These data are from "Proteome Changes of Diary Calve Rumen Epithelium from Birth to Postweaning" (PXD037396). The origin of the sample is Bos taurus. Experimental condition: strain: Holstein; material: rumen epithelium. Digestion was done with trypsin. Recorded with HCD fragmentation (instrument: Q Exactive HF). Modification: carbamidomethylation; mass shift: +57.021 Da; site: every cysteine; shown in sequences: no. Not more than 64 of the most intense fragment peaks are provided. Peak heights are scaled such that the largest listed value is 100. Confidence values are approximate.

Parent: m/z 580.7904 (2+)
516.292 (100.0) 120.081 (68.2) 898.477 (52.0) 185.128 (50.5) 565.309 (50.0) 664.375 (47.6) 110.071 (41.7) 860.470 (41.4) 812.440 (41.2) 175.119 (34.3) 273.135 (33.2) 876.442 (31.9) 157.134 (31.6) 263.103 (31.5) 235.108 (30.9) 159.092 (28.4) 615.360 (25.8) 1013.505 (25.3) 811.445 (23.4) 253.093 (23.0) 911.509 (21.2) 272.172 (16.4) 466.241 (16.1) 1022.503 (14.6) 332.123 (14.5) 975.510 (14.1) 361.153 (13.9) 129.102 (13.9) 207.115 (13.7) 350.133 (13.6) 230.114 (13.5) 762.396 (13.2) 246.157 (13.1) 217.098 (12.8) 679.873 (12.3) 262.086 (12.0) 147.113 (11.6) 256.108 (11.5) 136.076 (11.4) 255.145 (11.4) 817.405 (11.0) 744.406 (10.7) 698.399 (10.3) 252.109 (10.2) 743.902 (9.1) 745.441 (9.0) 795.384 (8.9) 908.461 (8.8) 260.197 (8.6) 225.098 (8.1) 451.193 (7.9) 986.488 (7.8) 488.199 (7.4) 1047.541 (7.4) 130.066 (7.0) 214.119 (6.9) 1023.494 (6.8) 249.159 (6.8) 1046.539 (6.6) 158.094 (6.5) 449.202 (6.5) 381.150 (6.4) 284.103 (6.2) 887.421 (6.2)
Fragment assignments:
y1 +R 175.12
y3 +QY 466.24
y4 +V 565.31
y5 +V 664.38
y6 +F 811.45
y7 +S 898.48
y8 +D 1013.51
b2 +FD 263.10
b3 +S 350.13
y1-NH3 158.09
b3-H2O 332.12
a2 235.11
internal-DSFV 449.20
imm F 120.08
imm Y 136.08
Putative peptide: FDSFVVQYR [0.99]
Modifications: none | Calculated mass: 1159.5662 Da | Share of listed intensity explained: 34% | Bond coverage: 7 of 8 | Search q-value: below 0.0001 | Neutral mass: 1159.566 Da | Order not shown by the fragments: Q7-Y8